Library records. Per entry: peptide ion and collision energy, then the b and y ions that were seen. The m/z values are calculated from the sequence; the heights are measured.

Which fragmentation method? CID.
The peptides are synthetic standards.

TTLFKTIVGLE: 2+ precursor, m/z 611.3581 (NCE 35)
• 203.103 — 8 [b2],
• 261.145 — 8 [y2],
• 316.187 — 3 [b3],
• 318.166 — 29 [y3],
• 417.234 — 35 [y4],
• 452.779 — 2 [b8++],
• 453.768 — 1 [y8++],
• 463.255 — 14 [b4],
• 481.289 — 6 [b9++],
• 510.310 — 28 [y9++],
• 530.318 — 9 [y5],
• 537.832 — 63 [b10++],
• 560.834 — 6 [y10++],
• 591.350 — 19 [b5],
• 631.366 — 14 [y6],
• 692.398 — 5 [b6],
• 759.461 — 32 [y7],
• 805.482 — 40 [b7],
• 904.550 — 100 [b8],
• 906.529 — 54 [y8],
• 961.572 — 22 [b9],
• 1019.614 — 46 [y9],
• 1074.656 — 50 [b10]

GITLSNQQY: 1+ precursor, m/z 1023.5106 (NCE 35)
• 310.140 — 3 [y2],
• 385.245 — 1 [b4],
• 438.198 — 13 [y3],
• 472.277 — 3 [b5],
• 552.241 — 16 [y4],
• 586.320 — 6 [b6],
• 639.273 — 28 [y5],
• 714.378 — 47 [b7],
• 752.357 — 32 [y6],
• 842.437 — 100 [b8],
• 853.405 — 78 [y7],
• 966.489 — 7 [y8]

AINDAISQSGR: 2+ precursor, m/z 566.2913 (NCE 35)
• 185.128 — 4 [b2],
• 232.140 — 5 [y2],
• 299.171 — 3 [b3],
• 319.172 — 21 [y3],
• 414.198 — 12 [b4],
• 447.231 — 17 [y4],
• 474.231 — 17 [y9++],
• 485.235 — 29 [b5],
• 530.773 — 2 [y10++],
• 534.263 — 100 [y5],
• 598.320 — 45 [b6],
• 647.347 — 43 [y6],
• 685.352 — 10 [b7],
• 718.384 — 14 [y7],
• 813.410 — 12 [b8],
• 833.411 — 13 [y8],
• 900.442 — 8 [b9],
• 947.454 — 29 [y9],
• 957.464 — 1 [b10]

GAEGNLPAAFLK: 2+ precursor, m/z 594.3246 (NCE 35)
• 258.108 — 2 [b3],
• 260.197 — 16 [y2],
• 315.130 — 2 [b4],
• 407.265 — 15 [y3],
• 429.173 — 6 [b5],
• 478.302 — 4 [y4],
• 530.295 — 20 [y10++],
• 542.257 — 26 [b6],
• 549.340 — 2 [y5],
• 565.814 — 5 [y11++],
• 646.392 — 100 [y6],
• 759.476 — 25 [y7],
• 781.384 — 8 [b9],
• 873.519 — 11 [y8],
• 928.452 — 22 [b10],
• 930.541 — 21 [y9],
• 1041.536 — 9 [b11],
• 1059.583 — 2 [y10]

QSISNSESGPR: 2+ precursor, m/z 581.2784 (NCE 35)
• 272.172 — 18 [y2],
• 329.182 — 55 [b3],
• 416.225 — 73 [y4],
• 473.733 — 9 [y9++],
• 545.268 — 36 [y5],
• 632.300 — 82 [y6],
• 746.332 — 55 [b7],
• 833.364 — 100 [b8],
• 946.459 — 27 [y9]

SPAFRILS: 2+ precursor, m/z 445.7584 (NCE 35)
• 185.092 — 16 [b2],
• 219.134 — 9 [y2],
• 256.129 — 11 [b3],
• 280.153 — 1 [b5++],
• 332.218 — 2 [y3],
• 336.695 — 13 [b6++],
• 353.716 — 11 [y6++],
• 393.237 — 100 [b7++],
• 402.242 — 53 [y7++],
• 403.198 — 4 [b4],
• 488.319 — 13 [y4],
• 559.299 — 7 [b5],
• 635.388 — 27 [y5],
• 672.383 — 23 [b6],
• 706.425 — 40 [y6],
• 785.467 — 13 [b7],
• 803.477 — 2 [y7]

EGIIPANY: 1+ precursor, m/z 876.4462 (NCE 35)
• 296.124 — 6 [y2],
• 367.161 — 2 [y3],
• 464.214 — 100 [y4],
• 577.298 — 8 [y5],
• 581.329 — 3 [b6],
• 695.372 — 7 [b7]

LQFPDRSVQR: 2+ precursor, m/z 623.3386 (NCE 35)
• 175.119 — 3 [y1],
• 242.150 — 72 [b2],
• 303.178 — 7 [y2],
• 323.193 — 100 [y5++],
• 389.218 — 33 [b3],
• 402.246 — 13 [y3],
• 422.719 — 2 [b7++],
• 429.233 — 25 [y7++],
• 472.253 — 10 [b8++],
• 486.271 — 3 [b4],
• 489.278 — 57 [y4],
• 502.767 — 49 [y8++],
• 536.283 — 10 [b9++],
• 566.797 — 16 [y9++],
• 601.298 — 38 [b5],
• 645.379 — 62 [y5],
• 757.399 — 15 [b6],
• 760.406 — 5 [y6],
• 844.431 — 7 [b7],
• 857.459 — 8 [y7],
• 943.500 — 20 [b8],
• 1004.527 — 3 [y8],
• 1071.558 — 80 [b9]